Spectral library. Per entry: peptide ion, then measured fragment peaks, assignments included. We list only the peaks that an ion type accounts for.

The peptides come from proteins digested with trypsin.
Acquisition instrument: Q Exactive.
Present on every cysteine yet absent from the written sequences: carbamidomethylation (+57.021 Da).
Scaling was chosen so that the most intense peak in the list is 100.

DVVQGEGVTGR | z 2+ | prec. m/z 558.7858
157.097 4 internal GV
158.093 3 y1-NH3
173.128 5 internal VT-CO
175.119 14 y1
183.114 3 internal VT-H2O
187.071 3 internal GE
187.108 75 a2
201.124 6 internal VT
215.103 66 b2
228.135 20 internal VQ
232.141 6 y2
314.171 13 b3
316.161 4 y3-NH3
333.189 16 y3
393.204 8 y8-H2O++
489.280 28 y5
618.321 14 y6
675.344 100 y7
785.385 5 y8-H2O
786.372 25 y8-NH3
803.404 59 y8
902.476 23 y9
Assignment confidence: 99%

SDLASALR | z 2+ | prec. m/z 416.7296
60.045 5 a1
86.097 100 imm(L/I)
112.087 1 imm(R-NH3)
131.082 4 internal AS-CO
157.134 9 internal LA-CO
159.076 2 internal AS
175.071 16 a2
175.118 14 y1
185.128 7 internal LA
203.066 17 b2
271.174 2 y2-NH3
288.154 1 a3
288.202 2 y2
316.149 10 b3
359.241 6 y3
446.272 35 y4
517.309 37 y5
630.391 17 y6
Assignment confidence: 99%

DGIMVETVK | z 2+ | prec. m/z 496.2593
173.056 12 b2
228.171 3 y2-H2O
246.182 15 y2
258.145 17 a3
286.140 34 b3
312.155 6 internal VET-H2O
329.219 4 y3-H2O
330.168 6 internal VET
347.229 26 y3
360.159 6 internal MVE
458.262 6 y4-H2O
461.209 18 internal MVET
476.273 26 y4
575.341 43 y5
688.371 4 y6-H2O
706.381 100 y6
Assignment confidence: 99%

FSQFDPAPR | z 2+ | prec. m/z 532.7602
84.045 22 imm(Q-NH3)
101.071 54 imm(Q)
120.081 100 imm(F)
157.109 5 y1-H2O
175.118 22 y1
207.112 19 a2
235.108 10 b2
345.155 7 b3-H2O
406.701 6 y7-H2O++
440.262 91 y4
555.280 8 y5
702.351 7 y6
830.401 7 y7
Assignment confidence: 99%

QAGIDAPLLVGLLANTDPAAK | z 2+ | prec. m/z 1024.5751
141.103 5 internal AP-CO
169.097 6 internal AP
172.108 10 a2
187.072 6 internal DA
200.104 22 b2
211.144 11 internal PL
240.135 7 internal PAA
257.125 12 b3
286.140 12 internal GID
357.176 8 internal AGID
386.240 78 y4
467.226 27 b5-H2O
468.212 36 b5-NH3
538.259 15 b6-H2O
539.245 47 b6-NH3
716.358 16 y7
787.399 11 y8
900.472 33 y9
1015.562 13 parent-H2O++
1070.586 83 y11
1169.646 51 y12
1282.753 15 y13
1492.882 100 y15
1563.940 14 y16
1678.964 15 y17
Assignment confidence: 99%

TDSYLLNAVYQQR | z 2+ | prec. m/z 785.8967
175.119 30 y1
217.082 27 b2
286.104 24 b3-H2O
304.115 24 b3
594.294 28 y4
693.364 26 y5
764.406 72 y6
878.449 80 y7
991.530 100 y8
Assignment confidence: 99%